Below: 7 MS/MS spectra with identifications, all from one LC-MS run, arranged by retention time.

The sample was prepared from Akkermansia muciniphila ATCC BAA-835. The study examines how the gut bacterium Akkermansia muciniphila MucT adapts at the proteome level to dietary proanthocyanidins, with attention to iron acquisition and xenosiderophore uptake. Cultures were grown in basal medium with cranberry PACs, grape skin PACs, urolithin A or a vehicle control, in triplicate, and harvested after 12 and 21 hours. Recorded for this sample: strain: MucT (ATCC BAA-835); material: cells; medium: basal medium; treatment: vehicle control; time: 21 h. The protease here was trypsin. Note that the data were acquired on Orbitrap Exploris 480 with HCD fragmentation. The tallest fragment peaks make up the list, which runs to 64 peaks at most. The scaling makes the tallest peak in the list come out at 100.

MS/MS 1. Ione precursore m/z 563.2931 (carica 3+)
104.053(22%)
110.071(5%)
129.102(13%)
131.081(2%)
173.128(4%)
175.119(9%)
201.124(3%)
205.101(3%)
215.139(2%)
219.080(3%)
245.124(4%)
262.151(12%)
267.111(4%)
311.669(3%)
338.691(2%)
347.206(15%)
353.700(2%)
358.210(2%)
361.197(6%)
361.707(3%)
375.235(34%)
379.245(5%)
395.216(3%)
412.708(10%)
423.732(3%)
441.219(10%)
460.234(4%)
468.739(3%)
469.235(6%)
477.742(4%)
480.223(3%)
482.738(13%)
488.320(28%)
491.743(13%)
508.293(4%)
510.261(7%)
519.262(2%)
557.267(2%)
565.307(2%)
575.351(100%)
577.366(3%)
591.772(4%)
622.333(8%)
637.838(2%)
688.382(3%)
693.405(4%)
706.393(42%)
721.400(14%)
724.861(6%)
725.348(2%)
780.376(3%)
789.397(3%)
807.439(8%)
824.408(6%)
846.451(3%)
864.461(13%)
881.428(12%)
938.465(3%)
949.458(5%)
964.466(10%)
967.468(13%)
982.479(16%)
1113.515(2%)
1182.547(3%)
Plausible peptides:
1. KLHEGGVCGTMSLISR	high, 99%
PTMs: none | From protein: Uncharacterized protein (Amuc_2112, B2UPP3) | Species: Akkermansia muciniphila
Marked peaks: 175.119 is y1 +R, 262.151 is y2 +S, 375.235 is y3 +I, 488.320 is y4 +L, 575.351 is y5 +S, 706.393 is y6 +M, 353.700 is y6++, 807.439 is y7 +T, 864.461 is y8 +G, 967.468 is y9 +C, 379.245 is b3 +KLH, 508.293 is b4 +E, 565.307 is b5 +G, 622.333 is b6 +G, 311.669 is b6++, 721.400 is b7 +V, 824.408 is b8 +C, 412.708 is b8++, 881.428 is b9 +G, 441.219 is b9++, 982.479 is b10 +T, 491.743 is b10++, 1113.515 is b11 +M, 557.267 is b11++, 245.124 is y2-NH3, 358.210 is y3-NH3, 688.382 is y6-H2O, 395.216 is y7-H2O++, 846.451 is y8-H2O, 423.732 is y8-H2O++, 949.458 is y9-H2O, 964.466 is b10-H2O, 482.738 is b10-H2O++, 1182.547 is b12-H2O, 591.772 is b12-H2O++, 693.405 is a7, 173.128 is int. SL-CO, 201.124 is int. SL, 219.080 is int. MS, 267.111 is int. HE, 104.053 is immonium M, 110.071 is immonium H

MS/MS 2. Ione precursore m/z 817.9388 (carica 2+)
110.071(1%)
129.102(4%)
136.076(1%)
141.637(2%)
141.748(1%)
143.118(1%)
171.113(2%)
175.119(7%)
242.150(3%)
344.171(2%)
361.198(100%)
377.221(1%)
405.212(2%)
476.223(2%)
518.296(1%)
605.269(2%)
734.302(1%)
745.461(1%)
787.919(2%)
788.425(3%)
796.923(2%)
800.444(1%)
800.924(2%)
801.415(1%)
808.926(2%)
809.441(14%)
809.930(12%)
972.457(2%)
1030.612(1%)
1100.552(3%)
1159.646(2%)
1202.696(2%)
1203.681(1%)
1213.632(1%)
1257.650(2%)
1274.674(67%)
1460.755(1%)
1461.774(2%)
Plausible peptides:
1. GLAYIKVREEDWR	high, 99%
PTMs: none | From protein: Aspartate--tRNA(Asp/Asn) ligase (aspS, B2UKU7) | Species: Akkermansia muciniphila
Marked peaks: 175.119 is y1 +R, 361.198 is y2 +W, 476.223 is y3 +D, 605.269 is y4 +E, 171.113 is b2 +GL, 242.150 is b3 +A, 405.212 is b4 +Y, 518.296 is b5 +I, 745.461 is b7 +KV, 1030.612 is b9 +RE, 1159.646 is b10 +E, 1274.674 is b11 +D, 1460.755 is b12 +W, 344.171 is y2-NH3, 972.457 is y7-NH3, 1100.552 is y8-NH3, 1213.632 is y9-NH3, 1257.650 is b11-NH3, 143.118 is a2, 377.221 is a4, 808.926 is parent-H2O++, 136.076 is immonium Y

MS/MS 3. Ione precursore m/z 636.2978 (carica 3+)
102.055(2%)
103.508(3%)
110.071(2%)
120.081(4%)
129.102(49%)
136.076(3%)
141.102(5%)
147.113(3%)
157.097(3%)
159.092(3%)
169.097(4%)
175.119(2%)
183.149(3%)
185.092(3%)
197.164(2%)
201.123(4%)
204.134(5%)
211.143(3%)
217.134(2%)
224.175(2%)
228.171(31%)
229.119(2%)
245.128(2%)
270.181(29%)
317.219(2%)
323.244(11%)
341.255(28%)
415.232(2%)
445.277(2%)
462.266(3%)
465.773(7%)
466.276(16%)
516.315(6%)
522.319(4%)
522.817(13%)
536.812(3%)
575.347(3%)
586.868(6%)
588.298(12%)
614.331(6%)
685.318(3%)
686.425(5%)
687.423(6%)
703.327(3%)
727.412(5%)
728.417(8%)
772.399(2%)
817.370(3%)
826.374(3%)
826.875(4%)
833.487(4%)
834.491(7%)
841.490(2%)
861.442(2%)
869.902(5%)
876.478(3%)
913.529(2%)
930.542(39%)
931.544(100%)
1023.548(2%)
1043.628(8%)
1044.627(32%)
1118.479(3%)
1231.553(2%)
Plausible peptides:
1. APSPWHIDWNDPADASK	fairly high, 90%
PTMs: none | From protein: Peptidase M16 domain protein (Amuc_0576, B2UPD6) | Species: Akkermansia muciniphila
Marked peaks: 147.113 is y1 +K, 588.298 is y6, 703.327 is y7 +D, 817.370 is y8 +N, 1118.479 is y10 +DW, 1231.553 is y11 +I, 826.374 is y14++ +PWH, 869.902 is y15++ +S, 169.097 is b2 +AP, 129.102 is y1-H2O, 685.318 is y7-H2O, 141.102 is a2, 110.071 is immonium H, 159.092 is immonium W, 826.875 is y14++ M+1
Another precursor seems to contribute: VKLPFGIAQIGK, charge 2, m/z 635.90; its peaks: 204.134 is y2, 228.171 is b2, 317.219 is y3, 341.255 is b3, 445.277 is y4, 516.315 is y5, 686.425 is y7, 833.487 is y8, 930.542 is y9, 1043.628 is y10

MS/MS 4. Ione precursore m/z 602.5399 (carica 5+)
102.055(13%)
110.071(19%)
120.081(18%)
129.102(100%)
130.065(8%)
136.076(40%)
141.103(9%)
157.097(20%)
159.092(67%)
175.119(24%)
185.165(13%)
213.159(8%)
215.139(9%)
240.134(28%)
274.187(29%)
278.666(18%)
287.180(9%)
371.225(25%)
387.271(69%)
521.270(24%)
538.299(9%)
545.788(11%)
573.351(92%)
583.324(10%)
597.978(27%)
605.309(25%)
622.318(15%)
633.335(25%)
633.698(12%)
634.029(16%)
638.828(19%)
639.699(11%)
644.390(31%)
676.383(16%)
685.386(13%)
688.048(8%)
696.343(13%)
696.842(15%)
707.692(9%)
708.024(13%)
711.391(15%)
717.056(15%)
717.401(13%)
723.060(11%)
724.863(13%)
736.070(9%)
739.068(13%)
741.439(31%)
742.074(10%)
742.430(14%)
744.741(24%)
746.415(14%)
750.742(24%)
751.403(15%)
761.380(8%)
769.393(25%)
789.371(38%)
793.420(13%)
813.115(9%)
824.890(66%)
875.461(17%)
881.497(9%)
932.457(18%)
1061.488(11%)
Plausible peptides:
1. EKTILEEREKLPLSIHYSTPAWLVR	fairly high, 90%
PTMs: none | From protein: Sun protein (Amuc_0561, B2UP28) | Species: Akkermansia muciniphila
Marked peaks: 175.119 is y1 +R, 274.187 is y2 +V, 387.271 is y3 +L, 573.351 is y4 +W, 287.180 is y4++, 644.390 is y5 +A, 741.439 is y6 +P, 371.225 is y6++, 685.386 is b11++, 639.699 is b16+++, 723.060 is b18+++ +YS, 278.666 is y4-NH3++, 240.134 is b2-H2O, 676.383 is b11-H2O++, 102.055 is a1, 185.165 is int. LV-CO, 213.159 is int. LV, 215.139 is int. TI, 110.071 is immonium H, 136.076 is immonium Y, 159.092 is immonium W
Another precursor seems to contribute: NKGLGYIEYFTPNYK, charge 3, m/z 602.98; its peaks: 521.270 is y4, 622.318 is y5, 633.335 is b6, 746.415 is b7, 769.393 is y6, 875.461 is b8, 932.457 is y7, 1061.488 is y8

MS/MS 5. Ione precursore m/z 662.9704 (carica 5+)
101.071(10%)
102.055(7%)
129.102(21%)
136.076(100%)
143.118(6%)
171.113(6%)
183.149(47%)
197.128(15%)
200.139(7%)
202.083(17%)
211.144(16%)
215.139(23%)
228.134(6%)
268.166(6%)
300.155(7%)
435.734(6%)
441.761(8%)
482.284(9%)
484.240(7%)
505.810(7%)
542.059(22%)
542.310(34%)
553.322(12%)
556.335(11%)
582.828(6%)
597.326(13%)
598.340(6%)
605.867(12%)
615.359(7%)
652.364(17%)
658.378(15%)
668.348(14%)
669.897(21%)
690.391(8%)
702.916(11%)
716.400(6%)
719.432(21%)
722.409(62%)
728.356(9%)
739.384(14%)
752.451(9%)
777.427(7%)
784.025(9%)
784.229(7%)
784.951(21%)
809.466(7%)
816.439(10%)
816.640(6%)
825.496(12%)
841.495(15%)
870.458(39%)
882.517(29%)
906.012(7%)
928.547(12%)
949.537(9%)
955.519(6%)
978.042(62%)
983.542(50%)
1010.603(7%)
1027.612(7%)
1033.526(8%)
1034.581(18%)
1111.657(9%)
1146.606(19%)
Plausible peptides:
1. ITSKDIPDIYPIGSEIMVQVTKGPIGTKGPR	high, 99%
PTMs: none | From protein: Ribonuclease G (Amuc_0541, B2UP09) | Species: Akkermansia muciniphila
Marked peaks: 615.359 is y6, 825.496 is y8 +PI, 882.517 is y9 +G, 441.761 is y9++, 1010.603 is y10 +K, 505.810 is y10++, 1111.657 is y11 +T, 556.335 is y11++, 605.867 is y12++ +V, 669.897 is y13++ +Q, 719.432 is y14++ +V, 784.951 is y15++ +M, 841.495 is y16++ +I, 906.012 is y17++ +E, 949.537 is y18++ +S, 978.042 is y19++ +G, 652.364 is y19+++, 1034.581 is y20++ +I, 722.409 is y21+++ +P, 215.139 is b2 +IT, 658.378 is b6, 870.458 is b8 +PD, 435.734 is b8++, 983.542 is b9 +I, 1146.606 is b10 +Y, 197.128 is b2-H2O, 143.118 is int. IG-CO, 171.113 is int. IG, 183.149 is int. IP-CO, 200.139 is int. VQ-CO, 211.144 is int. IP, 228.134 is int. VQ, 268.166 is int. PIG, 484.240 is int. PIGSE, 597.326 is int. PIGSEI, 101.071 is immonium Q, 102.055 is immonium E, 136.076 is immonium Y

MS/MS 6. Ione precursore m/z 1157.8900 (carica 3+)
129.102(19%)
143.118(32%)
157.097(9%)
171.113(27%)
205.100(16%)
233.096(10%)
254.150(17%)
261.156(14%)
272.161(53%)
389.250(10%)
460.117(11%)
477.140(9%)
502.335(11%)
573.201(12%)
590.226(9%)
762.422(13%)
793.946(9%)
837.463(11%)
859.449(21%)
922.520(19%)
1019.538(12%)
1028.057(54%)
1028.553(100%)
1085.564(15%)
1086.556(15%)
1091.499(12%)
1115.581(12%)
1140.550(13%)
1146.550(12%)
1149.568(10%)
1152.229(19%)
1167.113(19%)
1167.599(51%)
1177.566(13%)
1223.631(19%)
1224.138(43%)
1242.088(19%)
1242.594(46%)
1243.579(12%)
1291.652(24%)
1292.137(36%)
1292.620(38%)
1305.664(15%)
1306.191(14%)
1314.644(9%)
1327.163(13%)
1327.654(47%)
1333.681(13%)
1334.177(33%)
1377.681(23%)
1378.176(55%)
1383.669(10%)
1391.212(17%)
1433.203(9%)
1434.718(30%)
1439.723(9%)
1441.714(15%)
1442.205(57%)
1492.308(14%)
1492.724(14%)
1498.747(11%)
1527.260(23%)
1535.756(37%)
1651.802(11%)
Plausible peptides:
1. AVTMSDSNGYIYDPDGISPEKLAWVMELKNK	fairly high, 90%
PTMs: none | From protein: Glutamate dehydrogenase (Amuc_2051, B2UP90) | Species: Akkermansia muciniphila
Marked peaks: 261.156 is y2 +NK, 389.250 is y3 +K, 502.335 is y4 +L, 762.422 is y6 +ME, 1028.057 is y18++, 1085.564 is y19++ +D, 1223.631 is y21++ +IY, 1333.681 is y23++ +GY, 171.113 is b2 +AV, 272.161 is b3 +T, 129.102 is y1-H2O, 1019.538 is y18-NH3++, 254.150 is b3-H2O, 143.118 is a2, 1152.229 is parent-NH3+++, 1028.553 is y18++ M+1, 1224.138 is y21++ M+1, 1334.177 is y23++ M+1

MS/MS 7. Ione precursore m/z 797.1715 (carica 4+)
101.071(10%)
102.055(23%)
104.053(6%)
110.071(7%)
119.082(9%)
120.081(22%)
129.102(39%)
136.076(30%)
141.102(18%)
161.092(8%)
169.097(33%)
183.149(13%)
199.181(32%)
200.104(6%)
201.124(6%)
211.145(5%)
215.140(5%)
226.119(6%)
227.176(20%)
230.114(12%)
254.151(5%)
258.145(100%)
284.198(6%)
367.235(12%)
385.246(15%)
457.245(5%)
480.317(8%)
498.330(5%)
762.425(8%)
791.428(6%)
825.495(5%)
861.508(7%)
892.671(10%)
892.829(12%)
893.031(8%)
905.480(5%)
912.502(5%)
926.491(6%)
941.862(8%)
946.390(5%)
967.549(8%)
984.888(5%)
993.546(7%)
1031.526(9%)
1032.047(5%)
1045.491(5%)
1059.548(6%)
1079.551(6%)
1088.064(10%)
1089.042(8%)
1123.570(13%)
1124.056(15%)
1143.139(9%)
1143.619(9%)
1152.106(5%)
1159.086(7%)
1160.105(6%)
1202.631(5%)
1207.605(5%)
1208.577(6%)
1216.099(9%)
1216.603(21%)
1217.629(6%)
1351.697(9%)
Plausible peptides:
1. LLGTINAAGSALARVIQAYVDKENGGSEEPAA	fairly high, 90%
PTMs: none | From protein: Large ribosomal subunit protein uL10 (rplJ, B2UQY4) | Species: Akkermansia muciniphila
Marked peaks: 161.092 is y2 +AA, 258.145 is y3 +P, 1216.603 is y24++, 227.176 is b2 +LL, 284.198 is b3 +G, 385.246 is b4 +T, 498.330 is b5 +I, 825.495 is b17++, 1207.605 is y24-H2O++, 367.235 is b4-H2O, 480.317 is b5-H2O, 199.181 is a2, 200.104 is int. AAG, 101.071 is immonium Q, 102.055 is immonium E, 136.076 is immonium Y